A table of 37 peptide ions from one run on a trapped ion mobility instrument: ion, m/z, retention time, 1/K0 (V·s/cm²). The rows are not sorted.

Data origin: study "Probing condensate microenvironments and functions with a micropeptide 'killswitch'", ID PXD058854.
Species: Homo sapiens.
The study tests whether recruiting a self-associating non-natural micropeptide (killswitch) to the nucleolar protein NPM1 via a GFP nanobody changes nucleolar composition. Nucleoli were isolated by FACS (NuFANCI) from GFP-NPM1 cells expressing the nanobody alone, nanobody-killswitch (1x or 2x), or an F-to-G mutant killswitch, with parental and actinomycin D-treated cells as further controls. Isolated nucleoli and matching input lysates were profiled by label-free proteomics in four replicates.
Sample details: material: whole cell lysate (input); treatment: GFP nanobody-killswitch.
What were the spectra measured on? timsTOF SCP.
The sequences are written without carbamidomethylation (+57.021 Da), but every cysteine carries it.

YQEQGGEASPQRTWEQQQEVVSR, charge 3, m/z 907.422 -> 1/K0 0.980, RT 24.8 min
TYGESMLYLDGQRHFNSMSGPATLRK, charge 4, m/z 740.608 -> 1/K0 0.989, RT 35.5 min
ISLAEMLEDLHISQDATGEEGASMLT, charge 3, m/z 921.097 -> 1/K0 1.011, RT 62.6 min
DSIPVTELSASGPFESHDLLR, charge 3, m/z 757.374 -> 1/K0 0.948, RT 46.5 min
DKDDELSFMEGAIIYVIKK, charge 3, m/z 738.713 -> 1/K0 0.984, RT 59.4 min
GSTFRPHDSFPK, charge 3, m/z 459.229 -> 1/K0 0.809, RT 17.7 min
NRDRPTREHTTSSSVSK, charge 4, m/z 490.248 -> 1/K0 0.795, RT 10.2 min
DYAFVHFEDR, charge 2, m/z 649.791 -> 1/K0 0.962, RT 35.0 min
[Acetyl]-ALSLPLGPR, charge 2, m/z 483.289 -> 1/K0 0.848, RT 48.7 min
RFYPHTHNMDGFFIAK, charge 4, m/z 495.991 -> 1/K0 0.873, RT 30.8 min
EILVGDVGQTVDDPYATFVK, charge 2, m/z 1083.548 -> 1/K0 1.242, RT 48.4 min
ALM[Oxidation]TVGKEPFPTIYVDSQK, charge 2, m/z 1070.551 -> 1/K0 1.272, RT 43.4 min
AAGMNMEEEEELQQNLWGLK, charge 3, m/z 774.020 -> 1/K0 0.972, RT 49.1 min
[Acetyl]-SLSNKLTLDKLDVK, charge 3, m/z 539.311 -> 1/K0 0.832, RT 38.0 min
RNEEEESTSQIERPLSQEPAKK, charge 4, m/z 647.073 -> 1/K0 0.917, RT 18.5 min
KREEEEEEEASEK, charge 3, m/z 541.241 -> 1/K0 0.798, RT 10.5 min
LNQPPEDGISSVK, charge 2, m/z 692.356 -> 1/K0 1.004, RT 22.3 min
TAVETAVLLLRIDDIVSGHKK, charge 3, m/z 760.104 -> 1/K0 0.995, RT 52.8 min
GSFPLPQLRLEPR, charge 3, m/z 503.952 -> 1/K0 0.754, RT 43.5 min
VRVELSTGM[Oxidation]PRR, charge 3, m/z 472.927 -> 1/K0 0.782, RT 22.0 min
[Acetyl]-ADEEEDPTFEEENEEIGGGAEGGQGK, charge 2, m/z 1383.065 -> 1/K0 1.337, RT 32.0 min
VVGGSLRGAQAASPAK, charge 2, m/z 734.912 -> 1/K0 1.067, RT 16.0 min
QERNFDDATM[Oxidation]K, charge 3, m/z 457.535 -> 1/K0 0.760, RT 14.9 min
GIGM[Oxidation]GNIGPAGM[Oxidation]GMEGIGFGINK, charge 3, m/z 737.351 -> 1/K0 0.972, RT 43.3 min
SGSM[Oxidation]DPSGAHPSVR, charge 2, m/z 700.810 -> 1/K0 0.963, RT 11.5 min
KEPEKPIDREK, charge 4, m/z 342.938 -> 1/K0 0.669, RT 10.6 min
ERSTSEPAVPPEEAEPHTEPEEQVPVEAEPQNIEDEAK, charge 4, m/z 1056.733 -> 1/K0 0.960, RT 32.5 min
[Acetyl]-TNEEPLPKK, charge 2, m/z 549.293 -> 1/K0 0.876, RT 16.3 min
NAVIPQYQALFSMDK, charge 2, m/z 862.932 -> 1/K0 1.111, RT 48.4 min
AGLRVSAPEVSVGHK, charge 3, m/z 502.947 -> 1/K0 0.835, RT 24.7 min
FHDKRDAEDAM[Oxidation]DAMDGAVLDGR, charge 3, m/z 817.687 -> 1/K0 0.938, RT 33.1 min
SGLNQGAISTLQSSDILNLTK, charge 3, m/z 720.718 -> 1/K0 0.967, RT 48.9 min
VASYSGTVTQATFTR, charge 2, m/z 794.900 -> 1/K0 1.043, RT 27.7 min
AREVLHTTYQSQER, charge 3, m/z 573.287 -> 1/K0 0.844, RT 13.6 min
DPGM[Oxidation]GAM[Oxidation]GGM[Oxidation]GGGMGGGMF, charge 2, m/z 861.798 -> 1/K0 1.058, RT 35.0 min
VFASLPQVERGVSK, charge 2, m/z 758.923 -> 1/K0 1.085, RT 31.6 min
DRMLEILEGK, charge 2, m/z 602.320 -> 1/K0 0.907, RT 37.7 min